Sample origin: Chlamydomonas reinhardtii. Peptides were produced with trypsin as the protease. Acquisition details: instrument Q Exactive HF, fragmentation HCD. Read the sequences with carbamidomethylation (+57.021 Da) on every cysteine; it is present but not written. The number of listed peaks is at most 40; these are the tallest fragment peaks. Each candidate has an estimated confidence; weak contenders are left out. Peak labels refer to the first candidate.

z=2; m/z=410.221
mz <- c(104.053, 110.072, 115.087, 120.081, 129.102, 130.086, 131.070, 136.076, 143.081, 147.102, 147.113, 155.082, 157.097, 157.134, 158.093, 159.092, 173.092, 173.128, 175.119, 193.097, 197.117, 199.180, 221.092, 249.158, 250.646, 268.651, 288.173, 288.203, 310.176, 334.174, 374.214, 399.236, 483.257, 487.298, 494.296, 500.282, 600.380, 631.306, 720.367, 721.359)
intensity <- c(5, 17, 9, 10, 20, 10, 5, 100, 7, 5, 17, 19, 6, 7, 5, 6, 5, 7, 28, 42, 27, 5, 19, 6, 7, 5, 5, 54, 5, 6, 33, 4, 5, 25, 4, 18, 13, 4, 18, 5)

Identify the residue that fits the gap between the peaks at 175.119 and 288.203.
Subtraction gives 113.084, which matches the residue mass of leucine or isoleucine (L/I) (113.084).

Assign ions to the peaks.
y1 at 175.12; y2 at 288.20; y4 at 500.28; y4²⁺ at 250.65; y6 at 720.37; b2 at 157.10; y1-NH3 at 158.09; y4-NH3 at 483.26; a2 at 129.10; imm(Y) at 136.08

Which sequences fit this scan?
VGYPDLR, very strong
Probably co-isolated: GYLLGAAR (2+, m/z 410.74): b2 at 221.09; b3 at 334.17; y4 at 374.21; y5 at 487.30; y6 at 600.38